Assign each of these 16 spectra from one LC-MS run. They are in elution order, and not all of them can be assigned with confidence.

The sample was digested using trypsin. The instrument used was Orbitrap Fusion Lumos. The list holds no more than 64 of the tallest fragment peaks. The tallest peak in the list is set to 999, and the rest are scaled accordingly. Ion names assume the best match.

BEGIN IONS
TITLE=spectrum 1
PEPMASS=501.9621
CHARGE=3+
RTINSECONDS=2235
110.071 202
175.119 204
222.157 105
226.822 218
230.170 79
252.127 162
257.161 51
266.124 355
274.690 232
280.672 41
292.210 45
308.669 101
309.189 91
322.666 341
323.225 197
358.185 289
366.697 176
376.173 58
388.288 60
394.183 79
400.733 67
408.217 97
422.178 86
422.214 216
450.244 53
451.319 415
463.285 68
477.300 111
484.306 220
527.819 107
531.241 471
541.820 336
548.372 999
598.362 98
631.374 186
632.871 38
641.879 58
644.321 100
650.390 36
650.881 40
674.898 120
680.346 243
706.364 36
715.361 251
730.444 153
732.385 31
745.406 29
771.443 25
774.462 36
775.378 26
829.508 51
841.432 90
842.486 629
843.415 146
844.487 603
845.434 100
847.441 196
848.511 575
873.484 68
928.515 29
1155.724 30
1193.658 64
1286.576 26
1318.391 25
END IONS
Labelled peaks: y1 +K[+304.2071] = 451.319; y2 +P = 548.372; y2^2 = 274.690; b2 +HQ = 266.124; b3 +Q = 394.183; b4 +H = 531.241; b5 +L = 644.321; b5^2 = 322.666; b6 +A = 715.361; b6^2 = 358.185; b7 +Q = 843.415; b7^2 = 422.214; b3-H2O = 376.173; internal-QHLA = 450.244; imm(H) = 110.071
Ranking:
- HQQHLAQLPK[+304.2071] - confident
Observed mass: 1502.864 Da | Order not fixed by the main ion series: H1-Q2

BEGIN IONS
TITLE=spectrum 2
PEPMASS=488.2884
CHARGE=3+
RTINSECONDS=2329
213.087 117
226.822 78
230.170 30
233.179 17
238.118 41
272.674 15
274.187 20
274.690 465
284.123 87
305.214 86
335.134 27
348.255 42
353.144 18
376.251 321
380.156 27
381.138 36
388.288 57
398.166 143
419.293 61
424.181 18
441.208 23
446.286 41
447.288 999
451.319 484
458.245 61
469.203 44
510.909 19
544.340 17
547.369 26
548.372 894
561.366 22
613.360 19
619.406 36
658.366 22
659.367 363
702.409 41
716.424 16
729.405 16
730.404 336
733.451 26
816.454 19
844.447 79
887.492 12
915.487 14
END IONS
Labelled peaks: nothing assigned
Ranking: not identified
Observed mass: 1461.843 Da

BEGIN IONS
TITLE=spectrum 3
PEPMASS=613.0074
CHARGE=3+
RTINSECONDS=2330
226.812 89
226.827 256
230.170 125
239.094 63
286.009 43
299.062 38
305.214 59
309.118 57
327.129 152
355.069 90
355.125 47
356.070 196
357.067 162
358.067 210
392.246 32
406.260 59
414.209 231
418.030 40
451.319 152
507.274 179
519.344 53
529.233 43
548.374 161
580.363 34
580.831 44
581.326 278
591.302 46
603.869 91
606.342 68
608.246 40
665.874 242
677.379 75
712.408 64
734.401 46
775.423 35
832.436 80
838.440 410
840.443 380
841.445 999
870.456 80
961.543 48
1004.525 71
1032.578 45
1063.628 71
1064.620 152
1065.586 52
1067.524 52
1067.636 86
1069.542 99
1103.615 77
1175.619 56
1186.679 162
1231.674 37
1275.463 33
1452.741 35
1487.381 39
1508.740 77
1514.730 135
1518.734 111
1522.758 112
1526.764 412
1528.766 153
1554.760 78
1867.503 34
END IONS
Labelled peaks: y4 = 414.209; y5 +D = 529.233; y6 +K[+304.2071] = 961.543; y7 +A = 1032.578; y8 +A = 1103.615; y9 +Q = 1231.674; y10^2 +V = 665.874; b1 +[+304.2071]-S = 392.246; b2 +D = 507.274; b3 +V = 606.342; b4 +Q = 734.401; b8^2 = 712.408; tag ion = 305.214
Ranking:
- [+304.2071]-SDVQAAK[+304.2071]DD[-18.0106]AAR - unlikely
Observed mass: 1836.000 Da

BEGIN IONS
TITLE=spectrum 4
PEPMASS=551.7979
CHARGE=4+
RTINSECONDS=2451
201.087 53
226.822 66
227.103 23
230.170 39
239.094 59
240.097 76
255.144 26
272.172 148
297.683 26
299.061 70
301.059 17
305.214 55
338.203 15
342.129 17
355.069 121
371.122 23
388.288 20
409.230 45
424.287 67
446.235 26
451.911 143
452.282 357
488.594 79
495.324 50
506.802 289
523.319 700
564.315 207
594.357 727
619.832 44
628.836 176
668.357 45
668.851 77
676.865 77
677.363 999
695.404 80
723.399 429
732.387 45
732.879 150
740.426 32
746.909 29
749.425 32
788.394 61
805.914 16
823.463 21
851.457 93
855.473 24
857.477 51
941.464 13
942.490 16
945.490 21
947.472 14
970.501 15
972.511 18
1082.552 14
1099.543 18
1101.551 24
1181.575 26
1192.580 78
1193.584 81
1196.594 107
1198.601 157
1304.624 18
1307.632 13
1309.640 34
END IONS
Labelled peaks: y2 +PR = 272.172; y3 +H = 409.230; y6^2 +GK[+304.2071]N = 506.802; y6^3 = 338.203; y7^2 +N[+0.9840] = 564.315; y8^2 +E = 628.836; y9^2 +P = 677.363; y9^3 = 451.911; y11^2 +EQ = 805.914; b1 +[+304.2071]-F = 452.282; b2 +A = 523.319; b3 +A = 594.357; b4 +E = 723.399; b5 +Q = 851.457; b8 +PEN[+0.9840] = 1192.580; y2-NH3 = 255.144; y8-H2O^2 = 619.832; y9-H2O^2 = 668.357; y9-NH3^2 = 668.851; y10-H2O^2 = 732.387; y10-NH3^2 = 732.879; a1 = 424.287; a2 = 495.324; a4 = 695.404; a5 = 823.463; internal-AE = 201.087; internal-PE = 227.103; internal-PEN[+0.9840] = 342.129; internal-PEN[+0.9840]GK[+304.2071]N = 945.490; tag ion = 305.214; b8 isotope = 1193.584
Ranking:
- [+304.2071]-FAAEQPEN[+0.9840]GK[+304.2071]NHPR - confident
Observed mass: 2203.162 Da | Order not fixed by the main ion series: G9-N11, P13-R14

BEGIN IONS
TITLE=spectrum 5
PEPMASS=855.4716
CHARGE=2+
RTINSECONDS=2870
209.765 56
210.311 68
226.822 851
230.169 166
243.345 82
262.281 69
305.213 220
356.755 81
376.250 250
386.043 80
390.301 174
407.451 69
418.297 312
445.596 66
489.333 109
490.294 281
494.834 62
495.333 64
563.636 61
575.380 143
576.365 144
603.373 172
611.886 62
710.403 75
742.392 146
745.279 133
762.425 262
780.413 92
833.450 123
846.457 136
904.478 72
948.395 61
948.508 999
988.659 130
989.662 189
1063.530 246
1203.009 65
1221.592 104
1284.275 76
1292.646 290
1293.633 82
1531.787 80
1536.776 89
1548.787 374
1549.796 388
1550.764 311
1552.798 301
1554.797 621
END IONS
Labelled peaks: y9 = 948.508; y10 +N[+0.9840] = 1063.530; y12 +SA = 1221.592; y13 +A = 1292.646; b1 +[+304.2071]-I = 418.297; b2 +A = 489.333; b3 +S = 576.365; b5 +AN[+0.9840] = 762.425; a1 = 390.301; precursor-H2O^2 = 846.457; tag ion = 305.213
Ranking:
- [+304.2071]-IASAN[+0.9840]QVTTGVTSR - possible
Observed mass: 1708.929 Da

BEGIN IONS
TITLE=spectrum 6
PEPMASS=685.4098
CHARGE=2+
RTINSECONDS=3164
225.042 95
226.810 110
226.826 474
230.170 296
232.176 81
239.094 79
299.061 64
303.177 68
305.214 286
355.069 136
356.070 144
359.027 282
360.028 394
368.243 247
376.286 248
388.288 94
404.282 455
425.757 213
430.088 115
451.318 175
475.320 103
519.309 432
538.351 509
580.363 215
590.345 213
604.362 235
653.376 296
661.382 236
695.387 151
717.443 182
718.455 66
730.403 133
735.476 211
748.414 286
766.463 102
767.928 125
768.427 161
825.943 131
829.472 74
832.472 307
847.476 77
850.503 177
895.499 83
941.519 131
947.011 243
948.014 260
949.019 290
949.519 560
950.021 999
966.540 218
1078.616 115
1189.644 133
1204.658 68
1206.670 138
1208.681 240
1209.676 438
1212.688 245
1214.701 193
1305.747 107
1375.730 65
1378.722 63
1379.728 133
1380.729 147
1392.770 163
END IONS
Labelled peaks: y1 +K[+304.2071] = 451.318; y2 +S = 538.351; y3 +N[+0.9840] = 653.376; y4 +L = 766.463; y5 +E = 895.499; y6 +A = 966.540; b1 +[+304.2071]-V = 404.282; b2 +A = 475.320; b3 +E = 604.362; b4 +L = 717.443; b5 +N[+0.9840] = 832.472; y6-NH3 = 949.519; a1 = 376.286; tag ion = 305.214
Ranking:
- [+304.2071]-VAELN[+0.9840]SK[+304.2071] - confident
Observed mass: 1368.805 Da | Order not fixed by the main ion series: none

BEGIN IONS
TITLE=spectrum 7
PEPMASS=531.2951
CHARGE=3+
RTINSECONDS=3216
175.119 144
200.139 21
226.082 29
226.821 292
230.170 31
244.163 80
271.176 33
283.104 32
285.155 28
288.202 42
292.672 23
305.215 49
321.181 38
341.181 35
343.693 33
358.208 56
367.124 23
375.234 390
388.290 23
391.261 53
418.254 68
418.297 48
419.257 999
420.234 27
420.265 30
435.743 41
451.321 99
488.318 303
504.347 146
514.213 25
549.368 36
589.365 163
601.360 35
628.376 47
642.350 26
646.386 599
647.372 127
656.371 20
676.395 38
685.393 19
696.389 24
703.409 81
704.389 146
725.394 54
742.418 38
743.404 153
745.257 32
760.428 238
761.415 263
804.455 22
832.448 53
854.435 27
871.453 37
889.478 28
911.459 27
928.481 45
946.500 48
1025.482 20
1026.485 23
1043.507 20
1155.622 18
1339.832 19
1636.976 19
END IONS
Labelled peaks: y1 +R = 175.119; y2 +L = 288.202; y3 +S = 375.234; y4 +I = 488.318; y5 +T = 589.365; y6 +G = 646.386; y7 +N = 760.428; b1 +[+304.2071]-N = 419.257; b3 +LN[+0.9840] = 647.372; b4 +G = 704.389; b5 +Q = 832.448; y2-NH3 = 271.176; y3-NH3 = 358.208; y6-H2O = 628.376; y7-H2O = 742.418; y7-NH3 = 743.404; y8-H2O^2 = 435.743; y10-NH3 = 1043.507; b6-H2O = 928.481; a1 = 391.261; a2 = 504.347; a4 = 676.395; a5 = 804.455; tag ion = 305.215
Ranking:
- [+304.2071]-NLN[+0.9840]GQNGTISLR - probable
- [+304.2071]-NLNGQ[+0.9840]NGTISLR - unlikely
Observed mass: 1590.863 Da | Order not fixed by the main ion series: L2-N3

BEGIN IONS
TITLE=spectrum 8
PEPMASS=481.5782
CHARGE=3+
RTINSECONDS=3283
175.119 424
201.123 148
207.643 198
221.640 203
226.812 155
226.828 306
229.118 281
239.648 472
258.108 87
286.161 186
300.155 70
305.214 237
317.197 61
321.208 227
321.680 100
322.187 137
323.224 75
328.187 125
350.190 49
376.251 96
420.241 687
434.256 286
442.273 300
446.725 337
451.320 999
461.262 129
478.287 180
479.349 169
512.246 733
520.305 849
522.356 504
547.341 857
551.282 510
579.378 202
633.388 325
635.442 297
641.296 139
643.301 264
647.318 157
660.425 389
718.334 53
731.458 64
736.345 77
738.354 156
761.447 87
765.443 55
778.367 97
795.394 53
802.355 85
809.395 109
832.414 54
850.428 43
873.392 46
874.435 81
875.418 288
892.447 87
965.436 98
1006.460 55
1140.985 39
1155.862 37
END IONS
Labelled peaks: y1 +R = 175.119; y3 +FR = 478.287; y3^2 = 239.648; y6 +MAD = 795.394; y7 +P = 892.447; y7^2 = 446.725; y8^2 +M = 512.246; b1 +[+304.2071]-D = 420.241; b2 +M = 551.282; b6 = 965.436; y3-NH3 = 461.262; y5-NH3 = 647.318; y6-NH3 = 778.367; y7-H2O = 874.435; y7-NH3 = 875.418; y8-NH3 = 1006.460; internal-PMADFR = 718.334; tag ion = 305.214
Ranking:
- [+304.2071]-DMPMADFRR - confident
Observed mass: 1441.713 Da | Cleavage: one end was not made by the enzyme | Order not fixed by the main ion series: M4-D6, F7-R8

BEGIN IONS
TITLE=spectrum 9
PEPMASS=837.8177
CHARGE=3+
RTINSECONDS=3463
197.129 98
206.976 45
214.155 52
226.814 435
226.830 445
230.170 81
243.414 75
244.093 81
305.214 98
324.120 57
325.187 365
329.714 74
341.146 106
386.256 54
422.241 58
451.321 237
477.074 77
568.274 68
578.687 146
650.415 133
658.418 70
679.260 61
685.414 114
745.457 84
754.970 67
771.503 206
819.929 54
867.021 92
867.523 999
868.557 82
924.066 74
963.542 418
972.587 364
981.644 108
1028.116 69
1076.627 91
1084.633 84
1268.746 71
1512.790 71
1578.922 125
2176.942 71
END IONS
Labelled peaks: y1 +K[+304.2071] = 451.321; y3 +AQ = 650.415; y6 +PTD = 963.542; y7 +L = 1076.627; y8^2 +K[+304.2071] = 754.970; y10^2 +PQ = 867.523; y11^2 +I = 924.066; y12^2 +P = 972.587; b2 +NE = 244.093; b3 +P = 341.146; b5 +VQ = 568.274; y13-NH3^2 = 1028.116; b3-NH3 = 324.120; internal-PV = 197.129; internal-PVQ = 325.187; internal-PVQP = 422.241; internal-PQK[+304.2071] = 658.418; internal-IPQK[+304.2071] = 771.503; internal-PIPQK[+304.2071] = 868.557; internal-PIPQK[+304.2071]L = 981.644; tag ion = 305.214
Ranking:
- NEPVQPIPQK[+304.2071]LPTDAQK[+304.2071] - confident
Observed mass: 2510.431 Da | Order not fixed by the main ion series: N1-E2, V4-Q5, P8-Q9, P12-D14, A15-Q16

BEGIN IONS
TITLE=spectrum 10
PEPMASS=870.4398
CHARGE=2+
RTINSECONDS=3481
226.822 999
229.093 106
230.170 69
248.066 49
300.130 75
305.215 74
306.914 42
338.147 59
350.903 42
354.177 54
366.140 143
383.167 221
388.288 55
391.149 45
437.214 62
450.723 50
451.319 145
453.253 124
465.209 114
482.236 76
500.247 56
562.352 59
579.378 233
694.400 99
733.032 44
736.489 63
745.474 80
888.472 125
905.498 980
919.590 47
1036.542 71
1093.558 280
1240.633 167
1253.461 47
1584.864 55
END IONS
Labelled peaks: y1 +K[+304.2071] = 451.319; y2 +Q = 579.378; y3 +D = 694.400; y5 +PN = 905.498; y6 +M = 1036.542; y7 +G = 1093.558; y8 +F = 1240.633; b3 +NGG = 229.093; b4 +A = 300.130; b6 +TV = 500.247; y2-NH3 = 562.352; y5-NH3 = 888.472; b5-H2O = 383.167; b6-H2O = 482.236; tag ion = 305.215
Ranking:
- NGGATVFGMPNDQK[+304.2071] - confident
Observed mass: 1738.865 Da | Order not fixed by the main ion series: N1-G3, T5-V6, P10-N11

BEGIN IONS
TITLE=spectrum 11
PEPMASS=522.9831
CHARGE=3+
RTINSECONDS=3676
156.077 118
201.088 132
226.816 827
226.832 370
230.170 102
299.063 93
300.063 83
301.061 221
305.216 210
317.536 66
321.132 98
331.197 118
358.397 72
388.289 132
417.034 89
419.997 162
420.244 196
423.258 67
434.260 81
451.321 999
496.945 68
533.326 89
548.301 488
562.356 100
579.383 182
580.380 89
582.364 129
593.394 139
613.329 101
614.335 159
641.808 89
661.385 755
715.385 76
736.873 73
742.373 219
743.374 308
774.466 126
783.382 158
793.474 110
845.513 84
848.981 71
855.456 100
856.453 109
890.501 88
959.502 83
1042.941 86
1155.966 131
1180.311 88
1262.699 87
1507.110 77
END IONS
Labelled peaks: y1 +K[+304.2071] = 451.321; y3 +AA = 593.394; y5 +AE = 793.474; b1 +[+304.2071]-N[+0.9840] = 420.244; b2 +Q = 548.301; b3 +L = 661.385; b4 +L = 774.466; b5 +A = 845.513; tag ion = 305.216
Ranking:
- [+304.2071]-N[+0.9840]QLLAEAAK[+304.2071] - confident
Observed mass: 1565.927 Da | Order not fixed by the main ion series: none

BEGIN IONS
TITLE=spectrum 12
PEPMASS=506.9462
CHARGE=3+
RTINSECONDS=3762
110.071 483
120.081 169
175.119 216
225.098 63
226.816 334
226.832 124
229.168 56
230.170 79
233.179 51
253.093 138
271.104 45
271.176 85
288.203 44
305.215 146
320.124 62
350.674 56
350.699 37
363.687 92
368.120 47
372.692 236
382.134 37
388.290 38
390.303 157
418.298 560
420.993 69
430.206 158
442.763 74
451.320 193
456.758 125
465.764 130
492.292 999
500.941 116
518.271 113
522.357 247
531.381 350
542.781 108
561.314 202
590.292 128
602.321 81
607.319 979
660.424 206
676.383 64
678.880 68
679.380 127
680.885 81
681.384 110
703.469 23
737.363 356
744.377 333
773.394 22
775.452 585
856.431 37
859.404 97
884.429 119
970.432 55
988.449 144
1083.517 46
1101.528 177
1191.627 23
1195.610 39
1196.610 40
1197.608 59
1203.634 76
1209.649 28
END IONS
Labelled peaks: y1 +R = 175.119; y2 +I = 288.203; y4 +GF = 492.292; y5 +N[+0.9840] = 607.319; y6 +H = 744.377; y6^2 = 372.692; y7 +D = 859.404; y7^2 = 430.206; y8 +E = 988.449; y9 +I = 1101.528; b1 +[+304.2071]-I = 418.298; b2 +I = 531.381; b3 +E = 660.424; b4 +D = 775.452; b5^2 +H = 456.758; b7^2 +N[+0.9840]G = 542.781; y2-NH3 = 271.176; y5-NH3 = 590.292; y8-H2O = 970.432; y9-H2O = 1083.517; a1 = 390.303; precursor-H2O^3 = 500.941; internal-DH-CO = 225.098; internal-DH = 253.093; internal-N[+0.9840]GF = 320.124; internal-DHN[+0.9840] = 368.120; internal-EDH = 382.134; imm(H) = 110.071; imm(F) = 120.081; tag ion = 305.215
Ranking:
- [+304.2071]-IIEDHN[+0.9840]GFIR - confident
Observed mass: 1517.817 Da | Order not fixed by the main ion series: none

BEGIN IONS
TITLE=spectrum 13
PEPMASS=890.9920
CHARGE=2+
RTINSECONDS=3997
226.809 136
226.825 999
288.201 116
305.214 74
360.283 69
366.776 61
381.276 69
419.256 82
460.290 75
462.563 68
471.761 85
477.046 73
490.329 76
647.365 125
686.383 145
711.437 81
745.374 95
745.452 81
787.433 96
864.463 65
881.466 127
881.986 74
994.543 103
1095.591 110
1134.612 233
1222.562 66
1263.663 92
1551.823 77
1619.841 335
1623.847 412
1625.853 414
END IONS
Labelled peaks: y4 = 460.290; y6 +PE = 686.383; y7 +T = 787.433; y10 +YAI = 1134.612; y11 +E = 1263.663; b2 +[+304.2071]-GG = 419.256; b4 +VE = 647.365; b6 +YA = 881.466; b7 +I = 994.543; b8 +T = 1095.591; a3 = 490.329; precursor-H2O^2 = 881.986; tag ion = 305.214
Ranking:
- [+304.2071]-GGVEYAITPEIATR - confident
Observed mass: 1779.969 Da | Cleavage: one end was not made by the enzyme | Order not fixed by the main ion series: G1-G2, Y5-A6, P9-E10, I11-R14

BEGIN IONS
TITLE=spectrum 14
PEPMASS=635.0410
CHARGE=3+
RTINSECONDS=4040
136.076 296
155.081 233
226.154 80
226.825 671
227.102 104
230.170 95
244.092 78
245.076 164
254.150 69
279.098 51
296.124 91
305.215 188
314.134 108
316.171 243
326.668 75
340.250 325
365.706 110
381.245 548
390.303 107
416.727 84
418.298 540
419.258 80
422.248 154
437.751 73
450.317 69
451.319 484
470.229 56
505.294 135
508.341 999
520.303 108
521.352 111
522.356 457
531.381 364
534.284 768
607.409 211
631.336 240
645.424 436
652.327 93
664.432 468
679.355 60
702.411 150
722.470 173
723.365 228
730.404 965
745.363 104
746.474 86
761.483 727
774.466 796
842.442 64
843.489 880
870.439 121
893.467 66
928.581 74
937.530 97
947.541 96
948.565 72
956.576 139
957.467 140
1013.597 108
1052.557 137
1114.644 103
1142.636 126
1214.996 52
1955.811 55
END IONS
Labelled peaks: y1 +K[+304.2071] = 451.319; y2 +G = 508.341; y3 +V = 607.409; y4 +G = 664.432; y5 +P = 761.483; y5^2 = 381.245; y7 +GE = 947.541; b1 +[+304.2071]-N = 419.258; b2 +N[+0.9840] = 534.284; b3 +P = 631.336; b4 +V = 730.404; b5 +L = 843.489; b6 +I = 956.576; b7 +G = 1013.597; b8 +E = 1142.636; a4 = 702.411; a6 = 928.581; a8 = 1114.644; internal-PG = 155.081; internal-EP = 227.102; internal-PGV = 254.150; tag ion = 305.215
Ranking:
- [+304.2071]-NN[+0.9840]PVLIGEPGVGK[+304.2071] - probable
- [+304.2071]-N[+0.9840]NPVLIGEPGVGK[+304.2071] - unlikely
Observed mass: 1902.101 Da | Order not fixed by the main ion series: none

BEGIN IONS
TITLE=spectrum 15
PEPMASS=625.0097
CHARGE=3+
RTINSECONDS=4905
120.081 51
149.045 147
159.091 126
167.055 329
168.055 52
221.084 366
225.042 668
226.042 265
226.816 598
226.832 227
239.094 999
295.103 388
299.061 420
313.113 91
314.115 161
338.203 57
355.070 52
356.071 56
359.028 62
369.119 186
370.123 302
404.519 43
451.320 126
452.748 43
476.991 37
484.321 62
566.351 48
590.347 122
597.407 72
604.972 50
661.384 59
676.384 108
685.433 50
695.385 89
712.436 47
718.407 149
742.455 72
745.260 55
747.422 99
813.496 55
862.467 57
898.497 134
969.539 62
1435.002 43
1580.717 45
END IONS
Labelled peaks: y4 = 484.321; y5 +L = 597.407; y6 +N[+0.9840] = 712.436; y8 +GE = 898.497; y9 +A = 969.539; b3 +[+304.2071]-EGV = 590.347; b4 +A = 661.384; b5 +G = 718.407; imm(W) = 159.091
Ranking:
- [+304.2071]-EGVAGWAGEN[+0.9840]LPLVR - probable
Observed mass: 1872.007 Da | Order not fixed by the main ion series: E1-V3, G8-E9, P12-R15

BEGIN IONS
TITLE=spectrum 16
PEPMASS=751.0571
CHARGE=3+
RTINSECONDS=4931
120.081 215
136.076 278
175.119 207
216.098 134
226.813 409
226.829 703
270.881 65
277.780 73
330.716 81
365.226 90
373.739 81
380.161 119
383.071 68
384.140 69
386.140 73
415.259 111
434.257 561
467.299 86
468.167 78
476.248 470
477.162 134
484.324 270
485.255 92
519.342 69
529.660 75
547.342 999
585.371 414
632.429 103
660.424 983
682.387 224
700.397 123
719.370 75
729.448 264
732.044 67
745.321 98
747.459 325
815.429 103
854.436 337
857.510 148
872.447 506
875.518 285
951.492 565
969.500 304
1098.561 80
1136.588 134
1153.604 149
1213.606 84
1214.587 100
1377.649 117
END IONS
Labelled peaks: nothing assigned
Ranking: unassigned
Observed mass: 2250.149 Da